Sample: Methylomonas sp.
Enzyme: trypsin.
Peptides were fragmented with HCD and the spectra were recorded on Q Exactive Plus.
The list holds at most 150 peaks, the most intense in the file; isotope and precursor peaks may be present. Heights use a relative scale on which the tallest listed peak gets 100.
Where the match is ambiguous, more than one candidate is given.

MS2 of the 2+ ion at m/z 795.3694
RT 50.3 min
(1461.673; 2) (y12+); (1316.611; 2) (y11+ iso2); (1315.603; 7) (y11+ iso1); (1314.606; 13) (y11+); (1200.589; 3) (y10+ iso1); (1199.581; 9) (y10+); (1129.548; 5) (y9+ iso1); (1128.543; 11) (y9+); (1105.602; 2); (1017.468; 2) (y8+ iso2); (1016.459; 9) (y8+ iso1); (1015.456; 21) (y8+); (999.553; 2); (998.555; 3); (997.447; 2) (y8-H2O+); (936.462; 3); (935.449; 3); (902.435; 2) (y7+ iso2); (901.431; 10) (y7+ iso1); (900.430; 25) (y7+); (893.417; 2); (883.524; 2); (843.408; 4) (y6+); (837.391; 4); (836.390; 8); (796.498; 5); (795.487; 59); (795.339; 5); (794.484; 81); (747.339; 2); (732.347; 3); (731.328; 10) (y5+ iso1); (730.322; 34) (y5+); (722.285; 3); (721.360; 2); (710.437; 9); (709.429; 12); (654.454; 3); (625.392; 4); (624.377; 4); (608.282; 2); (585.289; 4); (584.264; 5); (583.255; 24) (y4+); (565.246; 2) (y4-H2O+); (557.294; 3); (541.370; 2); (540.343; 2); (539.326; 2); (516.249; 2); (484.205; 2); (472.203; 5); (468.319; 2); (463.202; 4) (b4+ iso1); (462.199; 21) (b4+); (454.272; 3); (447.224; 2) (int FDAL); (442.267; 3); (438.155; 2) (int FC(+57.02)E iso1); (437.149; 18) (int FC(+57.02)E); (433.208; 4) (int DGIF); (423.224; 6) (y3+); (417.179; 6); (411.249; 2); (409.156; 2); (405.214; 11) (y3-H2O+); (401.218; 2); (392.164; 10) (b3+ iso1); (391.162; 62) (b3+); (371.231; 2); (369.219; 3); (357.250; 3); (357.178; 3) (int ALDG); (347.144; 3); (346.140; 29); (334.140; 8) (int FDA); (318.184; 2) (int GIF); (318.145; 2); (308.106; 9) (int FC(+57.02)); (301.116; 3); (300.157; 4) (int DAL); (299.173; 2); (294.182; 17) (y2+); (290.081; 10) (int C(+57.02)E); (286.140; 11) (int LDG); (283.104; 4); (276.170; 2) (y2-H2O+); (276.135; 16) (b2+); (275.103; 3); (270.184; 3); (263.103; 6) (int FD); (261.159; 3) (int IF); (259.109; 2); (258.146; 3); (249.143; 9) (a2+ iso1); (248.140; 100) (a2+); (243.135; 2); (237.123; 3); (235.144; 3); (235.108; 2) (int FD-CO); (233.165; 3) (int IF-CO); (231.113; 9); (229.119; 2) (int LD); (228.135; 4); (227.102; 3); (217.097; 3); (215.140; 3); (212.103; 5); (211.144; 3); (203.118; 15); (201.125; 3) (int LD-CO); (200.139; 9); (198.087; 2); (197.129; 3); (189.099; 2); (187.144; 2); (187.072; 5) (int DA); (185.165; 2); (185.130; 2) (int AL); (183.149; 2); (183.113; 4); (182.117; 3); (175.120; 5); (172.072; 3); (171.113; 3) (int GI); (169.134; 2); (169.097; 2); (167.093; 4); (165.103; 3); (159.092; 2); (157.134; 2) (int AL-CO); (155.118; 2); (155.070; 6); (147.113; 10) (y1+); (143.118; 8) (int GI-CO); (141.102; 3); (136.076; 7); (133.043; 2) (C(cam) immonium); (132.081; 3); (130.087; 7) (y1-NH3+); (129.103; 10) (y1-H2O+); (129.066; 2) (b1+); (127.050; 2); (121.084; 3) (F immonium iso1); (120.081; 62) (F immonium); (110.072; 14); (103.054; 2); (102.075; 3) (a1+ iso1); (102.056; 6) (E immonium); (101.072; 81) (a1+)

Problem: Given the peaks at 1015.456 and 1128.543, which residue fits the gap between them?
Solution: Observed difference: 113.087. Matching residue: leucine or isoleucine (L/I). Residue mass: 113.084.

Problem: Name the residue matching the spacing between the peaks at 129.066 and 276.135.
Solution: The two peaks differ by 147.069; this matches phenylalanine (F), residue mass 147.068.

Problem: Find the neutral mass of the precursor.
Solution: Using (m/z − 1.00728) × 2, the mass is 1588.724 Da.

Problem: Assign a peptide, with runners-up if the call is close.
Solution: (+57.02)-AFDALDGIFC(+57.02)EFK
Confidence: 90%

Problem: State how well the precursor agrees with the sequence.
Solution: Taking 795.3689 as the calculated m/z, the error equals +0.7 ppm.

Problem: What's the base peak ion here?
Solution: The ion a2+ accounts for m/z 248.140: the first 2 residues (AF), charge 1+, minus CO.